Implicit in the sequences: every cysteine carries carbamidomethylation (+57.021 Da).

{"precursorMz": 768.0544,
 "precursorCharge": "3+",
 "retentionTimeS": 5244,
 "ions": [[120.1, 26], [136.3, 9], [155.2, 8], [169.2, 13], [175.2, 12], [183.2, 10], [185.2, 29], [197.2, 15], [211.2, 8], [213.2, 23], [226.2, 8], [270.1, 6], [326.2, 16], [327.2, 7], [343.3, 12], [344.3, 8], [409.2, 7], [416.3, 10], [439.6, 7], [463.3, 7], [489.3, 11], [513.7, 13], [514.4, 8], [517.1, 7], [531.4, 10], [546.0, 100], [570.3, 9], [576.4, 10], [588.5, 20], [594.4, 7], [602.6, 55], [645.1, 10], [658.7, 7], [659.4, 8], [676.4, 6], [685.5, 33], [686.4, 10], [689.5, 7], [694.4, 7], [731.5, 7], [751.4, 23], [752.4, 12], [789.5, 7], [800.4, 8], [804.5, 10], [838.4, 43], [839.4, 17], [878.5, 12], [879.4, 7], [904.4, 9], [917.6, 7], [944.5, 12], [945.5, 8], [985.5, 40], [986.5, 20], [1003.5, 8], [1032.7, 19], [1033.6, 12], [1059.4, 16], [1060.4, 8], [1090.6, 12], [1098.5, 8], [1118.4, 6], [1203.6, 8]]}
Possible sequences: unidentified
Observed mass: 2301.141 Da

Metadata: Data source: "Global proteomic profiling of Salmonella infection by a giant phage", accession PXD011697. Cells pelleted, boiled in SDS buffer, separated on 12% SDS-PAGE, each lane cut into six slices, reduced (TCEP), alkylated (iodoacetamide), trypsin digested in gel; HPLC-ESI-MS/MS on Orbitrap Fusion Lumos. Sample conditions: organism: Salmonella enterica serovar Typhimurium; material: cells; medium: M9CA medium with glucose. Digestion: trypsin. Spectrometer: Orbitrap Fusion Lumos. Fragment tolerance: 0.5 m/z.